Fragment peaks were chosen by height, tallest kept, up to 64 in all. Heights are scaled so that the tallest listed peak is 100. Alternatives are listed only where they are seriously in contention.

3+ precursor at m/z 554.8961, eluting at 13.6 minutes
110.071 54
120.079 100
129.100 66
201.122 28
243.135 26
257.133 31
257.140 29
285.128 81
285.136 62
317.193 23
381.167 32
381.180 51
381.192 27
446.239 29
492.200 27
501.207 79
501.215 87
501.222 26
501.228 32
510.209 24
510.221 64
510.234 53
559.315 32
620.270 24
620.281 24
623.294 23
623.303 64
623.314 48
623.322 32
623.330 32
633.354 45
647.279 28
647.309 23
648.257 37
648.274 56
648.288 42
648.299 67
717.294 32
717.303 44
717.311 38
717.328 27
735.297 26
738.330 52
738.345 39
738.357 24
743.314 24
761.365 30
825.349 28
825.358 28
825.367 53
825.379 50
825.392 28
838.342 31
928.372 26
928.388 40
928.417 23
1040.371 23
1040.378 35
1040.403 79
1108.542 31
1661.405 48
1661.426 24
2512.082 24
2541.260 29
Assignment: HFSEFSCSDLESM[Oxidation]K, confident, 99%
Mods: oxidation on M13
Theoretical neutral mass: 1661.6702 Da
Error: -2.2 ppm
Backbone bonds with an ion: 9 of 13
Protein match: E3 ubiquitin-protein ligase RNF19A (RNF19A, Q9NV58)
Protein positions: 727-740
Species: Homo sapiens
Neutral mass: 1661.666 Da
Order not fixed by the main ion series: H1-F2, S3-E4, S12-K14
Peak assignments:
110.071 54 Imm-H
120.079 100 Imm-F
129.100 66 y1-H2O
201.122 28 ?
243.135 26 ?
257.133 31 ?
257.140 29 a2
285.128 81 ?
285.136 62 b2
317.193 23 ?
381.167 32 ?
381.180 51 y3
381.192 27 ?
446.239 29 ?
492.200 27 ?
501.207 79 b4
501.215 87 ?
501.222 26 ?
501.228 32 ?
510.209 24 ?
510.221 64 y4
510.234 53 ?
559.315 32 y5-CH4SO
620.270 24 ?
620.281 24 a5
623.294 23 ?
623.303 64 y5
623.314 48 ?
623.322 32 ?
623.330 32 ?
633.354 45 ?
647.279 28 ?
647.309 23 ?
648.257 37 ?
648.274 56 b5
648.288 42 ?
648.299 67 ?
717.294 32 ?
717.303 44 b6-H2O
717.311 38 ?
717.328 27 ?
735.297 26 b6
738.330 52 y6
738.345 39 ?
738.357 24 ?
743.314 24 ?
761.365 30 y7-CH4SO
825.349 28 ?
825.358 28 ?
825.367 53 y7
825.379 50 ?
825.392 28 ?
838.342 31 ?
928.372 26 y8
928.388 40 ?
928.417 23 ?
1040.371 23 ?
1040.378 35 b9
1040.403 79 ?
1108.542 31 ?
1661.405 48 ?
1661.426 24 ?
2512.082 24 ?
2541.260 29 ?

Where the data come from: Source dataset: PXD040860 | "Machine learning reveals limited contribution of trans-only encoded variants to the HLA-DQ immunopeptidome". Origin (species): Homo sapiens. There was no protease digestion in this experiment. Acquired on TripleTOF 5600.